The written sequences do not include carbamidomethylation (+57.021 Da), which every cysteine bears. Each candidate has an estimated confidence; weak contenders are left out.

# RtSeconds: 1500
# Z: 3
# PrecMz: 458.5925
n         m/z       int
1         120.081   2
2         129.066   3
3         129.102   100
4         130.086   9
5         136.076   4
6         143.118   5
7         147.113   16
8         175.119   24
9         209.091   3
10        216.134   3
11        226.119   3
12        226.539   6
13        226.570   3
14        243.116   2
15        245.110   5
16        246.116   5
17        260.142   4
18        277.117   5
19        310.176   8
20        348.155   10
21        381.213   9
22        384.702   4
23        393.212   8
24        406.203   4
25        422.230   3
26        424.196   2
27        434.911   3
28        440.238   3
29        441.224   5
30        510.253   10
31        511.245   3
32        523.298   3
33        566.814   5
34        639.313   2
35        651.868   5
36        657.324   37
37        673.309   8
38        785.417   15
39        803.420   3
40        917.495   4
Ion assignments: y1-H2O at 129.10, y1 at 147.11, y1-NH3 at 130.09, y10++ at 566.81, y12++ at 651.87, y8 at 917.50, y9++ at 523.30, b2 at 129.07, y12+++ at 434.91
Peptide matches:
1) AGLSKEDVDKAIK - 0.90
Modified residues: none
Backbone bonds with an ion: 6 of 12
Source protein: Transcriptional regulator (Ferpe_1641, H9UDV6)
Position in protein: 27-39
Taxon: Fervidobacterium pennivorans
Probable co-eluting peptide: MKFEAYK [z=2] - b2 at 260.14, y2 at 310.18, y3 at 381.21, y4 at 510.25, y5 at 657.32, y6 at 785.42

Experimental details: Taxon: Fervidobacterium pennivorans DSM 9078. The sample: strain: DSM 9078; genome: CP003260. Proteins were cut into peptides with trypsin. The mass spectrometer was Orbitrap Exploris 480.